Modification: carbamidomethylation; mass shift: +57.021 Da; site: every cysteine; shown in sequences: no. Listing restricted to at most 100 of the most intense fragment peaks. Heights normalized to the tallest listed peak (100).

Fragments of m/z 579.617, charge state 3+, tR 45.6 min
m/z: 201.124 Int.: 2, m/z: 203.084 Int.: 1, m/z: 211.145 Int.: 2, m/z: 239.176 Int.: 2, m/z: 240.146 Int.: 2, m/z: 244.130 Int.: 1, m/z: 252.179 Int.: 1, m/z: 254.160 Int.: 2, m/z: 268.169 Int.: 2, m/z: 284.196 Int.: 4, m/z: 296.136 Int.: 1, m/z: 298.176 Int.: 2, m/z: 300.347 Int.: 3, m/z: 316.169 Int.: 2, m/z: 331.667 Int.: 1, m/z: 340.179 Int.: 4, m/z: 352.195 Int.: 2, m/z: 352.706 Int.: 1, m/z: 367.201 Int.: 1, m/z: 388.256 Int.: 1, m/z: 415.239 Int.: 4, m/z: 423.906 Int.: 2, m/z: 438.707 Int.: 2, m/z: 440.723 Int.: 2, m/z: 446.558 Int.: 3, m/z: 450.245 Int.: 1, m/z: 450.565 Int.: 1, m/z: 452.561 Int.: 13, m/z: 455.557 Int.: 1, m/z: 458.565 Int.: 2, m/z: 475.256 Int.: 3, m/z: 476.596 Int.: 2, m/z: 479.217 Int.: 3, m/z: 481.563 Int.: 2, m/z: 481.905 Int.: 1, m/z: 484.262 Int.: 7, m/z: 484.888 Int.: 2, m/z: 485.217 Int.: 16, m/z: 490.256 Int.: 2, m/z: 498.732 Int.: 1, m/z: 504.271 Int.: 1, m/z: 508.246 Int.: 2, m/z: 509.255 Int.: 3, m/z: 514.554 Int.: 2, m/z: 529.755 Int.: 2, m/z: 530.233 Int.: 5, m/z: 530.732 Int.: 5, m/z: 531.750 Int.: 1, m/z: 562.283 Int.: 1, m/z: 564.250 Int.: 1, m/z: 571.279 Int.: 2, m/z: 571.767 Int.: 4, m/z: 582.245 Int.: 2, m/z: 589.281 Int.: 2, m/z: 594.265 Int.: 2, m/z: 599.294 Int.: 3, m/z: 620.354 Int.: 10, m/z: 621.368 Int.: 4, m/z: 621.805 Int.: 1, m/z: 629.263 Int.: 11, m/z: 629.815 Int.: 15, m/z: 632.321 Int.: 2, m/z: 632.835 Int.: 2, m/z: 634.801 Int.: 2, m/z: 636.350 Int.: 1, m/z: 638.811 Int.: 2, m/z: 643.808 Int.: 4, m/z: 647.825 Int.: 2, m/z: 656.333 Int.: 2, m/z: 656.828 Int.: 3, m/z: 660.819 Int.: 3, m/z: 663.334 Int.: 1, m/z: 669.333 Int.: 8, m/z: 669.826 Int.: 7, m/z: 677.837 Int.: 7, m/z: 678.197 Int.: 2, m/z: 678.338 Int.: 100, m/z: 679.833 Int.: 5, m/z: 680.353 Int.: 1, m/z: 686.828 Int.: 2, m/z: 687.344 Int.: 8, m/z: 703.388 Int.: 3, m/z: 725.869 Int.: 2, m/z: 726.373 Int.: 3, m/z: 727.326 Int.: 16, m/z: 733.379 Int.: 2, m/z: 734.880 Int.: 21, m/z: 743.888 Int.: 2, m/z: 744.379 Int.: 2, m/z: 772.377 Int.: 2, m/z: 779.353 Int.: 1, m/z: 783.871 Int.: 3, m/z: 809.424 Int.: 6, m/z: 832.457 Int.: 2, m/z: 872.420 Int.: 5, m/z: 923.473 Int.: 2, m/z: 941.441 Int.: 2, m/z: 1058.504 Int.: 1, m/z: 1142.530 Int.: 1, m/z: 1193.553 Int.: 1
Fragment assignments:
internal VT 201.124
internal LP 211.145
y(2) 268.169
b(3) 284.196
internal PVT 298.176
y(3) 415.239
y(4)-98 484.262
y(11)(3+) 485.217
y(7)(2+) 498.732
y(8)-98(2+) 529.755
y(4) 582.245
y(5)-98 599.294
y(9)(2+) 629.263
y(10)-98(2+) 629.815
y(11)-98(2+) 678.338
y(11)(2+) 727.326
y(12)-98(2+) 734.880
y(12)(2+) 783.871
y(8)-98 1058.504
Hits:
#1 AVLPVTCHR[Label:13C(6)]DS[Phospho]FSR[Label:13C(6)]	0.95
Explained intensity: 50%
Cleavages seen: 7 of 13
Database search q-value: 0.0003
Protein match: Dedicator of cytokinesis protein 7 (DOCK7, Q96N67)
Residues: 2119-2132

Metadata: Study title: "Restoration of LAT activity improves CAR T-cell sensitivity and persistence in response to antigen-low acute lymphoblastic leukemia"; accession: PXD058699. This one is from Homo sapiens. The sample: strain: Jurkat (CD22BBz CAR clone) co-incubated with NALM6; material: cells; time: 15 min co-incubation; extract: phosphopeptides (TiO2 and Fe-NTA enrichment); fraction: high pH fraction 6. Peptides were produced with trypsin as the protease. MS instrument: Q Exactive HF-X | fragmentation: HCD.